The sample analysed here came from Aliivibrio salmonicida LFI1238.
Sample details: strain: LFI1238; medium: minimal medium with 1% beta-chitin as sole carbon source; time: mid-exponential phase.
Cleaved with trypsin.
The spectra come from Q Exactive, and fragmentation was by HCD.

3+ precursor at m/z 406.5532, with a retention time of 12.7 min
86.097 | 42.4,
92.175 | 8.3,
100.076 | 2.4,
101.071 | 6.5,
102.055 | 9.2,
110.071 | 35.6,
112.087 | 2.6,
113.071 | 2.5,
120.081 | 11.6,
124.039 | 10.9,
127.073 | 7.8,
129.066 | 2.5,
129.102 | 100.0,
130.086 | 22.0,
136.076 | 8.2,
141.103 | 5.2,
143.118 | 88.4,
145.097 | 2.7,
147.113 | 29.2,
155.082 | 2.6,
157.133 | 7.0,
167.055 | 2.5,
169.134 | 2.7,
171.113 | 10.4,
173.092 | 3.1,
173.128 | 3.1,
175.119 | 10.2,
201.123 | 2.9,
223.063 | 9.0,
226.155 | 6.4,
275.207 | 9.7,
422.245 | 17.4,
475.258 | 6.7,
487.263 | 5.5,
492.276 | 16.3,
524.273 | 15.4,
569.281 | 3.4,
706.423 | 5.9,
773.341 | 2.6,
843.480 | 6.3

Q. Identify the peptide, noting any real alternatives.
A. AVGM[Oxidation]HGNFIKK
Estimated probability: 0.99
Alternative assignments: nothing close

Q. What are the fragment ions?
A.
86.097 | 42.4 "immonium L/I",
92.175 | 8.3 "n/a",
100.076 | 2.4 "n/a",
101.071 | 6.5 "n/a",
102.055 | 9.2 "n/a",
110.071 | 35.6 "immonium H",
112.087 | 2.6 "n/a",
113.071 | 2.5 "n/a",
120.081 | 11.6 "immonium F",
124.039 | 10.9 "n/a",
127.073 | 7.8 "n/a",
129.066 | 2.5 "n/a",
129.102 | 100.0 "y1-H2O",
130.086 | 22.0 "y1-NH3",
136.076 | 8.2 "n/a",
141.103 | 5.2 "n/a",
143.118 | 88.4 "a2",
145.097 | 2.7 "n/a",
147.113 | 29.2 "y1",
155.082 | 2.6 "n/a",
157.133 | 7.0 "n/a",
167.055 | 2.5 "n/a",
169.134 | 2.7 "n/a",
171.113 | 10.4 "b2",
173.092 | 3.1 "n/a",
173.128 | 3.1 "n/a",
175.119 | 10.2 "n/a",
201.123 | 2.9 "n/a",
223.063 | 9.0 "n/a",
226.155 | 6.4 "n/a",
275.207 | 9.7 "y2",
422.245 | 17.4 "y7++",
475.258 | 6.7 "n/a",
487.263 | 5.5 "n/a",
492.276 | 16.3 "y9-CH4SO++",
524.273 | 15.4 "y9++",
569.281 | 3.4 "n/a",
706.423 | 5.9 "y6",
773.341 | 2.6 "n/a",
843.480 | 6.3 "y7"

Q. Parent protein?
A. Trimethylamine-N-oxide reductase (torA, B6ES41), residues 164 to 174.

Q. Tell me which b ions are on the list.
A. b2.

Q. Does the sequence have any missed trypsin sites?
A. 1, on the C-terminal side of K10.